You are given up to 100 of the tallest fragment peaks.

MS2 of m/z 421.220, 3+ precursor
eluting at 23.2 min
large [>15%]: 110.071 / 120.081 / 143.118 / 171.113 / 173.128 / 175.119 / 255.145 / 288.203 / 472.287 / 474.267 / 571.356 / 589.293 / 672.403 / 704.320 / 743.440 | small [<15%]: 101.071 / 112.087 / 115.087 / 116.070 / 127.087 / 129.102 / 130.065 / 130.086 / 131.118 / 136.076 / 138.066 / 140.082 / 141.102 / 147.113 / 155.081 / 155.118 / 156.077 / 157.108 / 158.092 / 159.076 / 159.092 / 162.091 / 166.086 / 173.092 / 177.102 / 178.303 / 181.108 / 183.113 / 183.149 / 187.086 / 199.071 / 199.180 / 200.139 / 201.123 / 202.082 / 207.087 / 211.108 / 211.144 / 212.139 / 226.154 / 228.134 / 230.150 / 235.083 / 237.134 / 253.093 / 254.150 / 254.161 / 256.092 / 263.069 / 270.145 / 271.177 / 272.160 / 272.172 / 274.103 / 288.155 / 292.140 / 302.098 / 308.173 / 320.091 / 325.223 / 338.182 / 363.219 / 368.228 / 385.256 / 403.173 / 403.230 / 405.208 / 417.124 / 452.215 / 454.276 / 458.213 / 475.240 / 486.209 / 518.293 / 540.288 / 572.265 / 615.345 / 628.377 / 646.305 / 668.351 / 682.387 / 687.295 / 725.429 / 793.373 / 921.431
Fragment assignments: y1 at 175.119, y2 at 338.182, y3 at 475.240, y5 at 646.305, y6 at 793.373, y7 at 921.431, b2 at 228.134, y1-H2O at 157.108, y1-NH3 at 158.092, y3-NH3 at 458.213, b2-NH3 at 211.108, a2 at 200.139, immonium Q at 101.071, immonium H at 110.071, immonium R-NH3 at 112.087, immonium F at 120.081, immonium Y at 136.076
Interpretation: INLQFGNHYR, probability 99%
Elemental formula: C57H84N18O15 | Matched intensity: 27% | Cleavages seen: 7 of 9 | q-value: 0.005 | Taxon: Scylla paramamosain | Measured neutral mass: 1260.638 Da | Residues whose order the peaks leave open: I1-N2, G6-N7
Probably mixed in: VATVSLPR/2 at m/z 421.76, with b2 at 171.113, b3 at 272.160, y2 at 272.172, y3 at 385.256, y4 at 472.287, y5 at 571.356, y6 at 672.403, y7 at 743.440

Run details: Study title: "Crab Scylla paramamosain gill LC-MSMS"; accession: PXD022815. Organism(s): Scylla paramamosain. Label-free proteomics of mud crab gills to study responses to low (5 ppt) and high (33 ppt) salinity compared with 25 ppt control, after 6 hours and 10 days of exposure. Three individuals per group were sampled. The protease here was trypsin. The peptide ions were fragmented by HCD; the mass spectrometer was Orbitrap Fusion Lumos.